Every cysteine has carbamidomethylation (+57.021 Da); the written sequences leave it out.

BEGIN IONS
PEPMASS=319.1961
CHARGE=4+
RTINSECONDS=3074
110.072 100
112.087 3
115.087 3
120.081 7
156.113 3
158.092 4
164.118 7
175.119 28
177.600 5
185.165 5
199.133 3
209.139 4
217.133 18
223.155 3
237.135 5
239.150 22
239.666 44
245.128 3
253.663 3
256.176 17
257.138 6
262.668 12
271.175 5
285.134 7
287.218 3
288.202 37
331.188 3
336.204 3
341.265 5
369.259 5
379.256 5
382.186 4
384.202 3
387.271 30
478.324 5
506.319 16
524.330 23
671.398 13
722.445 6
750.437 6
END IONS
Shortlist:
1. VRLHPFHVIR, probability 99%
PTMs: none
Calculated mass: 1272.7567 Da
Share of listed intensity explained: 83%
Bonds covered: 8 of 9
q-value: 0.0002
Residues the ladder does not order: V1-R2
Assignments: 110.072 (H immonium), 112.087 (R-NH3 immonium), 120.081 (b2-NH3++), 158.092 (y1-NH3), 175.119 (y1), 209.139 (internal HV-CO), 217.133 (internal PF-CO), 237.135 (internal HV), 239.150 (b2-NH3), 245.128 (internal PF), 253.663 (b4++), 256.176 (b2), 257.138 (internal FH-CO), 262.668 (y4++), 271.175 (y2-NH3), 285.134 (internal FH), 288.202 (y2), 336.204 (y5++), 341.265 (a3), 369.259 (b3), 382.186 (internal HPF), 384.202 (internal FHV), 387.271 (y3), 478.324 (a4), 506.319 (b4), 524.330 (y4), 671.398 (y5), 722.445 (a6), 750.437 (b6)

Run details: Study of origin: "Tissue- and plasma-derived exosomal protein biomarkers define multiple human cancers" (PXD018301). Species listed for the study: Homo sapiens and Mus musculus. Sample conditions: strain: Pan02 (pancreatic cancer cell line); material: exosomes from cell culture supernatant; extract: sequential ultracentrifugation, tryptic digest. Enzyme used for proteolysis: trypsin. Precursor fragmentation: HCD.